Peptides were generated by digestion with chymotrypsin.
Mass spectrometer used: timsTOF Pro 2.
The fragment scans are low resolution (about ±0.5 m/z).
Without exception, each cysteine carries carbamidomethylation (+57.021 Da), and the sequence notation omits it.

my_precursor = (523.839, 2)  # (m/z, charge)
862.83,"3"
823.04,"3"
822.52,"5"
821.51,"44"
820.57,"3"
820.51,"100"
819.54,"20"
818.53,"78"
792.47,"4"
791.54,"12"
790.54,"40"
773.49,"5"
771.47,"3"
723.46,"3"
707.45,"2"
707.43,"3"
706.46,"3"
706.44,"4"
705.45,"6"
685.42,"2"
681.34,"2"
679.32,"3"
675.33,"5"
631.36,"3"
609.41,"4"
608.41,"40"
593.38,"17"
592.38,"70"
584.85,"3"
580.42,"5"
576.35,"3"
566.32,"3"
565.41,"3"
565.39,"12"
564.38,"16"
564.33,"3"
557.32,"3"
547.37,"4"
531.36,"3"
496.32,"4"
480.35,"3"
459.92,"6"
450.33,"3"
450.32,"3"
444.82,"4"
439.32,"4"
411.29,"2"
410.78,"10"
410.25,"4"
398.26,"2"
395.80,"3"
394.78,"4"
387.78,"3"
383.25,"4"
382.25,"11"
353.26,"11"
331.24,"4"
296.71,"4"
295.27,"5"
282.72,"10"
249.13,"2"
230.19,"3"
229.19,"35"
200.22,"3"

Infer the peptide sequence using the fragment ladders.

Precursor neutral mass is 1045.663 Da (m/z 523.839, charge state 2+).

The y series is read from the C-terminus and starts from water plus a proton (19.018):
y2 229.19: +210.17 = a gap (could be L/I + P, in either order)
y4 439.32: +210.13 = a gap (could be L/I + P, in either order)
y6 723.46: +284.14 = a gap (could be F + H, or H + M(+15.99), or K/Q + R, in either order)
y7 820.51: +97.05 = P
Between the last y ion and the whole peptide (MH+): 226.16 = a gap (could be E + P, or L/I + L/I, in either order)

Series: b; read from: N-terminus; start: a proton (1.007):
b 480.35: +479.34 = an open gap
b 608.41: +128.06 = K/Q
b 705.45: +97.04 = P
b 818.53: +113.08 = L/I
Interval from the last b ion to the full peptide (MH+ less H2O): 210.13 = a gap (could be L/I + P, in either order)

Across the two ladders, b 480.35 to the complement of y 723.46: 156.13 = R

So far the sequence reads <226.16>PR(K/Q)PL<210.17>, with masses in place of the unread parts. Each L may be isoleucine.

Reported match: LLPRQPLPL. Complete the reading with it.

LL weighs 226.168, for the gap of 226.16.
PL weighs 210.137, for the gap of 210.17.
The peptide's calculated mass is 1045.665 Da.

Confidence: near certain, 99%
Ion assignments:
229.19,y2
353.26,b6(2+)
410.78,y7(2+)
439.32,y4
480.35,b4
580.42,a5
608.41,b5
609.41,b5 iso1
705.45,b6
723.46,y6
818.53,b7
819.54,b7 iso1
820.51,y7